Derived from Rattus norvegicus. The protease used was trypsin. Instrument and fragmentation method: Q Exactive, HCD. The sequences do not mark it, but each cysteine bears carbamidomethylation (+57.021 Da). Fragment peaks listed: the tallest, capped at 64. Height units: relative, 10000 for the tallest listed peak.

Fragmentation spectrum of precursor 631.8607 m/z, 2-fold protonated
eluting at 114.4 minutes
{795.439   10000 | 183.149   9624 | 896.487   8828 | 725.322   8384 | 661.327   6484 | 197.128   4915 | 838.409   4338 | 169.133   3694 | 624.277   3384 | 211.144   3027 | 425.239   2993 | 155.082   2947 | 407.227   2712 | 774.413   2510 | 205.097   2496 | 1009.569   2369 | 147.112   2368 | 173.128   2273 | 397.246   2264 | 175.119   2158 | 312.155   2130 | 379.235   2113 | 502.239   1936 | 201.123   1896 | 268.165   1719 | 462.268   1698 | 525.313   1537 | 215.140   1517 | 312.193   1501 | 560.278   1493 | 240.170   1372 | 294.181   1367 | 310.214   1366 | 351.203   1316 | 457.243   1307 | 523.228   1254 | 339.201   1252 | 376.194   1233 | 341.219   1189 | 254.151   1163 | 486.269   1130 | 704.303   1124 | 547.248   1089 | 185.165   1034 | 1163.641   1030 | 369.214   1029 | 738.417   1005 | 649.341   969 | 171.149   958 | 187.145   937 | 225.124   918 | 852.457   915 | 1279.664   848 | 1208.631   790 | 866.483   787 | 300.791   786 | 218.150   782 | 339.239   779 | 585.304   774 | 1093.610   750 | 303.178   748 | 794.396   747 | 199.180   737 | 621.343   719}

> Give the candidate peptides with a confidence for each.
  VGPITPLQFYK (prob. 98%)

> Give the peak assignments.
147.11 y1
254.15 b3
457.24 y3
585.30 y4
795.44 y6
896.49 y7
1009.57 y8
1163.64 y10

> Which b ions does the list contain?
b3.